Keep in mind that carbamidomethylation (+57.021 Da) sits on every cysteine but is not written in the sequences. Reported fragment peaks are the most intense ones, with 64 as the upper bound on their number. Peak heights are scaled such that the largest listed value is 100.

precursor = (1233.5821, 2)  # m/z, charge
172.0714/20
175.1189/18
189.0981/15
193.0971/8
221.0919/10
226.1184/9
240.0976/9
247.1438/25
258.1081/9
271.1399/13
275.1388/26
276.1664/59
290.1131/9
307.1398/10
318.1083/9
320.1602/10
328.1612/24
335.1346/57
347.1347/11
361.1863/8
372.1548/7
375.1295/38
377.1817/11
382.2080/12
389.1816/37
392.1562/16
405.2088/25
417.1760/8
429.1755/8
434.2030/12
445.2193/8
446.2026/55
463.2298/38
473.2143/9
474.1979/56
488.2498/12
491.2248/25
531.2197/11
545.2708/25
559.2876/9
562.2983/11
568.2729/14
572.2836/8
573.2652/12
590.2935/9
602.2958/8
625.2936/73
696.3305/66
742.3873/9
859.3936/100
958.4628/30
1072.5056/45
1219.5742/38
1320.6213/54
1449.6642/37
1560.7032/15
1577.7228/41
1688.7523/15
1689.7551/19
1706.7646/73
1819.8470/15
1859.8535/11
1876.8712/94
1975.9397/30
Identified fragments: y1+ 175.1189, y2+ 276.1664, y3+ 405.2088, y4+ 568.2729, y5+ 625.2936, y6+ 696.3305, y7+ 859.3936, y8+ 958.4628, y9+ 1072.5056, y10+ 1219.5742, y11+ 1320.6213, y12+ 1449.6642, y13+ 1577.7228, y14+ 1706.7646, y15+ 1819.8470, y16+ 1876.8712, y17+ 1975.9397, b3+ 271.1399, b4+ 328.1612, b5+ 491.2248, b6+ 590.2935, y13-NH3+ 1560.7032, y14-H2O+ 1688.7523, y16-NH3+ 1859.8535, b5-H2O+ 473.2143, b5-NH3+ 474.1979, b6-H2O+ 572.2836, b6-NH3+ 573.2652, b8-H2O+ 742.3873, a5+ 463.2298, a6+ 562.2983, NG internal 172.0714, GY-CO internal 193.0971, GY internal 221.0919, EQ-H2O internal 240.0976, EQ internal 258.1081, GYV internal 320.1602, NGY internal 335.1346, FNV internal 361.1863, NVY internal 377.1817, VNGY internal 434.2030, y14-H2O+ isotope 1689.7551
Peptide call: GVNGYVGIEQETFNVYAGYETR
Est. probability: 0.99
Next best: none in contention
PTMs: none | Theoretical neutral mass: 2465.1499 Da | Precursor error: -0.1 ppm | Intensity explained: 77% | Cleavages seen: 19 of 21 | From protein: Outer membrane protein (VSAL_I1132, B6EJ86) | Taxon: Aliivibrio salmonicida | Measured neutral mass: 2465.150 Da | Order not shown by the fragments: G1-N3

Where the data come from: Material from Aliivibrio salmonicida LFI1238 was analysed. Sample details: strain: LFI1238; medium: minimal medium with 1% beta-chitin as sole carbon source; time: mid-exponential phase. Protease: trypsin. Acquired on Q Exactive with HCD.